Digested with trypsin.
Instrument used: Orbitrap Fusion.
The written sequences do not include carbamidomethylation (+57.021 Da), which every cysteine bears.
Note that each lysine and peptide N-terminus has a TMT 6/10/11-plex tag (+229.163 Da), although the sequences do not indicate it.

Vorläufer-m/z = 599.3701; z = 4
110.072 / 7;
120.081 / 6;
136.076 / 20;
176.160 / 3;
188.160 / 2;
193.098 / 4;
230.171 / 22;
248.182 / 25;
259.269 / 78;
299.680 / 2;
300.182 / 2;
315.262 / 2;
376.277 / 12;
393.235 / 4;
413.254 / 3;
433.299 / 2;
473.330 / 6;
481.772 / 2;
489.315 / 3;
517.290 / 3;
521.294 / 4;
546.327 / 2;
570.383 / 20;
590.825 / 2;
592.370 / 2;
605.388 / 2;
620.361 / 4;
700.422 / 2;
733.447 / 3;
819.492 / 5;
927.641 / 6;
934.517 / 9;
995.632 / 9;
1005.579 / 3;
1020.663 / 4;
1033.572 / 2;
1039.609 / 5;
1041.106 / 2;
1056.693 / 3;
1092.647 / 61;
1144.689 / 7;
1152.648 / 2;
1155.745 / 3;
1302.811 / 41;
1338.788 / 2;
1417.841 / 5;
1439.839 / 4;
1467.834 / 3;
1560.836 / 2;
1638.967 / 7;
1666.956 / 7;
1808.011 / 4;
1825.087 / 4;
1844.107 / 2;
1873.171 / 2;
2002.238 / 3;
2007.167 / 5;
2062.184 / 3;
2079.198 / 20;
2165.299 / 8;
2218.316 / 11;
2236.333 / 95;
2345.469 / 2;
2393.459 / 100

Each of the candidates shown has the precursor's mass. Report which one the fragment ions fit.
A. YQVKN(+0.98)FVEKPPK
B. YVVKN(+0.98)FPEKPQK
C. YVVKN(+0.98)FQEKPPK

Best fit: A

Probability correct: 99%
Identified fragments: immonium F (120.08), immonium Y (136.08), intact tag (230.17), y1 (376.28), b1 (393.24), y2 (473.33), b4 2+ (489.32), b2 (521.29), y3 (570.38), y9 3+ (592.37), b3 (620.36), y8-H2O 2+ (700.42), internal-FVEK (733.45), y4 (927.64), y5 (1056.69), b5 (1092.65), y6 (1155.75), y7 (1302.81), b7 (1338.79), y8 (1417.84), a8 (1439.84), b8 (1467.83), b9 (1825.09), y11 (2002.24)